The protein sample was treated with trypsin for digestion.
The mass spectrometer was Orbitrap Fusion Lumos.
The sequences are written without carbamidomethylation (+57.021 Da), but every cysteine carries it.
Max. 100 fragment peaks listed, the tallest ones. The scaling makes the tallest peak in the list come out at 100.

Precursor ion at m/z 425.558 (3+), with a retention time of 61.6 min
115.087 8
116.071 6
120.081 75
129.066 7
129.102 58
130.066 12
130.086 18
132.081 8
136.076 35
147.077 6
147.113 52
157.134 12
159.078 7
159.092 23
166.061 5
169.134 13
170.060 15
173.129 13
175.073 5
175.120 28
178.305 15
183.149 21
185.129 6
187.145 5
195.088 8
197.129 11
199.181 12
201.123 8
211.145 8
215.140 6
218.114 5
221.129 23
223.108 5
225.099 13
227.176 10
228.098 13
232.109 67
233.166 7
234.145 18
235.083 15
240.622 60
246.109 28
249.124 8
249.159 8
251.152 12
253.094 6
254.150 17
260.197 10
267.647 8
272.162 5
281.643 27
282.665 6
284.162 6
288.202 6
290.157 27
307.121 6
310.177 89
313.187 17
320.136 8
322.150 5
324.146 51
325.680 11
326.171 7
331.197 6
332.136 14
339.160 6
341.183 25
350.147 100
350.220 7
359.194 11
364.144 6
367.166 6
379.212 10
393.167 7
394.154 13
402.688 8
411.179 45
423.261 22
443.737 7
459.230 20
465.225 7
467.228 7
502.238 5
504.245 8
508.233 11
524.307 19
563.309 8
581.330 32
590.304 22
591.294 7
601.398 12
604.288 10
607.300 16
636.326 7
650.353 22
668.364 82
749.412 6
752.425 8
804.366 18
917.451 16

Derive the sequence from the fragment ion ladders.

The precursor appears at m/z 425.558 with charge 3+; its neutral mass is 1273.652 Da.

The y ladder begins at 19.018 (water plus a proton) and is read from the C-terminus:
y1 147.113: +128.095 = K
y2 310.177: +163.064 = Y
y3 423.261: +113.084 = L/I
y4 524.307: +101.046 = T
y5 581.330: +57.023 = G
y6 668.364: +87.034 = S
Between the last y ion and the whole peptide (MH+): 606.30 = residues not identified by this step

From a start of one proton (1.007), the b ions read from the N-terminal end:
b2 324.146: +323.139 = a gap (could be H + W, in either order)
b3 411.179: +87.033 = S
b4 508.233: +97.054 = P
b5 607.300: +99.067 = V

Combined: <323.139>SPVSGTLYK. These steps give only the mass of each gap. L = Leu or Ile.

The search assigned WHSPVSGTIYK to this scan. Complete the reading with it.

The gap of 323.139 is WH, calculated 323.138.
Peptide mass: 1273.646 Da (calculated).

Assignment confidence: confident, 99%
Explained peaks: y1 at 147.113 | y2 at 310.177 | y3 at 423.261 | y4 at 524.307 | y5 at 581.330 | y6 at 668.364 | b2 at 324.146 | b3 at 411.179 | b4 at 508.233 | b5 at 607.300 | y1-H2O at 129.102 | y1-NH3 at 130.086 | y2-NH3++ at 147.077 | y6-H2O at 650.353 | y6-H2O++ at 325.680 | y6-NH3++ at 326.171 | b3-H2O at 393.167 | internal SGT-H2O at 228.098 | internal SGT at 246.109 | internal GTI-H2O at 254.150 | internal GTI at 272.162 | internal SPV at 284.162 | internal HSP at 322.150 | internal PVSG at 341.183 | internal SGTI at 359.194 | imm(Y) at 136.076 | imm(W) at 159.092